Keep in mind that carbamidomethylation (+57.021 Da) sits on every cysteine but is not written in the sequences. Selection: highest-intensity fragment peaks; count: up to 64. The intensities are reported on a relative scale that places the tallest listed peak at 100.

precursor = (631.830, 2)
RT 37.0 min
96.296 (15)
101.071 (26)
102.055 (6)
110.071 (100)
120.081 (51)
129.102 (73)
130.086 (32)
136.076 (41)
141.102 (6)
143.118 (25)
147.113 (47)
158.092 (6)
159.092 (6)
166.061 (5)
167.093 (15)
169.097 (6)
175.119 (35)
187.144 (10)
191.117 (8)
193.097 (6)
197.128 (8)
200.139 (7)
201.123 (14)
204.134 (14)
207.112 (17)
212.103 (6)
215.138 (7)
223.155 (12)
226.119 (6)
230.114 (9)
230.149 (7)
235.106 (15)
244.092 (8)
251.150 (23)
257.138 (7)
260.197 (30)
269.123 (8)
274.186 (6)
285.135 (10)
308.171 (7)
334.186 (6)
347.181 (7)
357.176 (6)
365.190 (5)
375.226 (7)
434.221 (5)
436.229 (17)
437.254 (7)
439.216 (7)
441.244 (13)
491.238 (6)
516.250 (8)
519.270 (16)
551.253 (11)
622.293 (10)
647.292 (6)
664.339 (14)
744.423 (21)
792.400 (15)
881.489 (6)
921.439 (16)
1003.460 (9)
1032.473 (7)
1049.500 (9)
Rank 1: YAFHGALQDLK
Confidence: very high, 99%
Formula: C59H87N15O16
Calculated monoisotopic mass: 1261.6455 Da
Matched intensity: 54%
Backbone bonds with an ion: 7 of 10
From protein: Cell division protein FtsX (ftsX, P0AC30)
Residues: 58-68
Measured neutral mass: 1261.645 Da
Order not shown by the fragments: Y1-A2, G5-A6, L7-Q8
Fragment matches: 147.113 (y1); 260.197 (y2); 375.226 (y3); 744.423 (y7); 881.489 (y8); 441.244 (y8^2+); 235.106 (b2); 647.292 (b6); 1003.460 (b9); 129.102 (y1-18); 130.086 (y1-17); 207.112 (a2); 244.092 (internal QD); 257.138 (internal FH-28); 285.135 (internal FH); 357.176 (internal LQD); 101.071 (immonium Q); 110.071 (immonium H); 120.081 (immonium F); 136.076 (immonium Y)
Likely interfering peptide: LTQEQLDNFR, 2+, precursor 632.32. Ions: 175.119 (y1); 215.138 (b2); 436.229 (y3); 551.253 (y4); 664.339 (y5); 792.400 (y6); 921.439 (y7); 1049.500 (y8)

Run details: The sample material stems from Escherichia coli. The digesting enzyme was trypsin. Setup: Q Exactive, HCD.